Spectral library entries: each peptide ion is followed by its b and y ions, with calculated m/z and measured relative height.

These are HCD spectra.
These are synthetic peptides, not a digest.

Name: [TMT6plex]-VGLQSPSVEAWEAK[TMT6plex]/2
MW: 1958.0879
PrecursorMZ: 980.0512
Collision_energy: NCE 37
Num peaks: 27
329.239 59 b1
376.276 69 y1
386.260 77 b2
447.313 88 y2
499.344 76 b3
576.355 46 y3
623.337 1 y9 2+
627.403 100 b4
714.435 65 b5
762.435 42 y4
811.488 2 b6
833.472 39 y5
898.520 19 b7
962.514 25 y6
997.588 15 b8
1061.583 8 y7
1126.631 29 b9
1148.615 6 y8
1197.668 19 b10
1245.668 40 y9
1332.700 17 y10
1383.747 7 b11
1460.758 5 y11
1512.790 9 b12
1573.842 1 y12
1583.827 3 b13
1630.864 7 y13

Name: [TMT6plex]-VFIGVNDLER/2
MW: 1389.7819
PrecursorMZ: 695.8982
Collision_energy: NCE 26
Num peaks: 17
175.119 57 y1
304.162 3 y2
329.239 80 b1
417.246 100 y3
476.307 36 b2
532.273 3 y4
589.391 38 b3
646.315 7 y5
646.413 12 b4
745.481 19 b5
802.405 44 y7
859.524 8 b6
915.489 25 y8
974.551 96 b7
1062.558 87 y9
1087.635 17 b8
1216.677 39 b9

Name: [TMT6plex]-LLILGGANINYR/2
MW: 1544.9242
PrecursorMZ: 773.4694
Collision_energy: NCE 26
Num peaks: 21
175.119 15 y1
338.182 3 y2
343.254 74 b1
452.225 6 y3
456.338 75 b2
569.422 98 b3
679.352 5 y5
682.506 79 b4
739.528 14 b5
750.389 4 y6
796.549 5 b6
807.411 24 y7
864.432 100 y8
867.586 4 b7
977.516 89 y9
981.629 15 b8
1090.600 55 y10
1094.714 13 b9
1203.684 57 y11
1208.756 10 b10
1371.820 5 b11

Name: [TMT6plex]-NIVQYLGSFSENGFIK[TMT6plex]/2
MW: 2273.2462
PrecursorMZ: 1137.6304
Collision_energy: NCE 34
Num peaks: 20
344.213 58 b1
376.276 100 y1
457.297 73 b2
489.360 38 y2
556.366 81 b3
636.428 8 y3
684.424 79 b4
693.450 19 y4
807.493 17 y5
847.488 55 b5
936.535 11 y6
960.572 40 b6
1017.593 13 b7
1023.567 22 y7
1104.625 15 b8
1170.636 8 y8
1257.668 6 y9
1314.689 28 y10
1427.773 14 y11
1718.895 5 y13

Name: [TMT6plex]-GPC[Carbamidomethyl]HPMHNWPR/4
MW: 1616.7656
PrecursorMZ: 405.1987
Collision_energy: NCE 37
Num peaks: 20
136.589 2 y2 2+
175.119 75 y1
272.172 100 y2
287.192 75 b1
341.171 58 b4 2+
355.180 24 y5 2+
384.244 7 b2
389.697 17 b5 2+
420.700 5 y6 2+
455.217 15 b6 2+
458.251 26 y3
469.227 9 y7 2+
523.747 6 b7 2+
544.275 92 b3
572.294 46 y4
681.334 52 b4
709.353 24 y5
840.393 12 y6
909.427 7 b6
937.446 7 y7

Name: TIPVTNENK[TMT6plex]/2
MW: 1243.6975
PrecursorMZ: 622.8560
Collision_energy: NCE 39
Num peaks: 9
215.139 9 b2
376.276 58 y1
490.319 63 y2
515.790 37 y7 2+
619.361 42 y3
733.404 40 y4
834.452 100 y5
933.520 17 y6
1030.573 24 y7

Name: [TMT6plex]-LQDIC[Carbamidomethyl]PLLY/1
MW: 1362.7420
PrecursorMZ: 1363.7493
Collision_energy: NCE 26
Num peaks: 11
343.254 4 b1
471.313 9 b2
505.302 5 y4
586.340 42 b3
665.333 7 y5
699.424 44 b4
859.455 100 b5
956.507 5 b6
1021.502 4 y8
1069.591 53 b7
1182.675 96 b8

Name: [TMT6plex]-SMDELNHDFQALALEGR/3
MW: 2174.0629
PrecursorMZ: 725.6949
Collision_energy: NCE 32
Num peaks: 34
175.119 6 y1
232.140 23 y2
317.202 2 b1
361.183 6 y3
448.243 2 b2
474.267 9 y4
528.753 18 b7 2+
545.304 22 y5
563.270 22 b3
586.266 100 b8 2+
628.823 22 y11 2+
658.388 24 y6
659.800 31 b9 2+
685.844 5 y12 2+
692.312 27 b4
723.830 35 b10 2+
729.425 36 y7
742.386 2 y13 2+
759.348 30 b11 2+
805.396 19 b5
806.908 5 y14 2+
815.890 10 b12 2+
851.409 9 b13 2+
857.484 28 y8
907.951 1 b14 2+
919.439 44 b6
972.472 3 b15 2+
1000.983 2 b16 2+
1004.552 37 y9
1056.498 1 b7
1119.579 29 y10
1171.525 1 b8
1256.638 4 y11
1370.681 1 y12

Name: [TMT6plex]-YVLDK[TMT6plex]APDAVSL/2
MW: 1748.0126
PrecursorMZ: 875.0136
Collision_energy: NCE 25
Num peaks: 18
393.234 13 b1
492.302 12 b2
574.858 19 b6 2+
601.319 7 y6
605.386 9 b3
623.384 4 b7 2+
672.356 3 y7
680.897 100 b8 2+
716.416 36 b9 2+
720.413 30 b4
765.950 82 b10 2+
809.466 30 b11 2+
1029.614 20 y8
1077.671 5 b5
1144.641 6 y9
1148.708 9 b6
1257.725 5 y10
1356.794 4 y11

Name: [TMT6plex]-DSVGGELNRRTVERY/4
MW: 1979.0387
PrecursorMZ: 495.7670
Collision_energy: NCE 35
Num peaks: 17
338.182 10 y2
345.197 19 b1
402.895 48 y9 3+
432.229 100 b2
438.576 19 b10 3+
464.916 5 y11 3+
467.225 5 y3
483.923 5 y12 3+
531.298 19 b3
545.957 19 y14 3+
548.295 10 b13 3+
566.293 5 y4
588.319 10 b4
645.341 10 b5
667.341 5 y5
725.381 5 y12 2+
774.383 10 b6

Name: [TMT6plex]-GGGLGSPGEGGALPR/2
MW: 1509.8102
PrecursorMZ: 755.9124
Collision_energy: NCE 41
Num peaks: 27
175.119 26 y1
272.172 50 y2
287.192 19 b1
344.213 14 b2
385.256 8 y3
401.235 37 b3
456.293 4 y4
513.314 7 y5
514.319 32 b4
570.336 70 y6
571.340 55 b5
658.372 100 b6
699.378 5 y7
755.425 10 b7
756.400 62 y8
812.446 12 b8
853.453 47 y9
940.485 12 y10
941.489 18 b9
997.506 25 y11
998.510 10 b10
1055.532 26 b11
1110.590 7 y12
1126.569 32 b12
1167.612 8 y13
1224.633 11 y14
1239.653 10 b13

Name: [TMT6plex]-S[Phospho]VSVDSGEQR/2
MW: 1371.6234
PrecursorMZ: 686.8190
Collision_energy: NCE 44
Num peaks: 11
175.119 68 y1
303.178 72 y2
397.169 15 b1
432.220 2 y3
489.242 4 y4
576.274 100 y5
691.301 12 y6
790.369 4 y7
797.364 3 b5
877.401 15 y8
976.469 8 y9

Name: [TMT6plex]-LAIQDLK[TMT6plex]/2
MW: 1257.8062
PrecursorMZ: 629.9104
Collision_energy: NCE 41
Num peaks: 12
343.254 75 b1
376.276 49 y1
414.291 92 b2
489.360 100 y2
527.375 42 b3
604.387 29 y3
655.434 18 b4
732.445 33 y4
770.461 71 b5
845.529 23 y5
883.545 13 b6
916.567 31 y6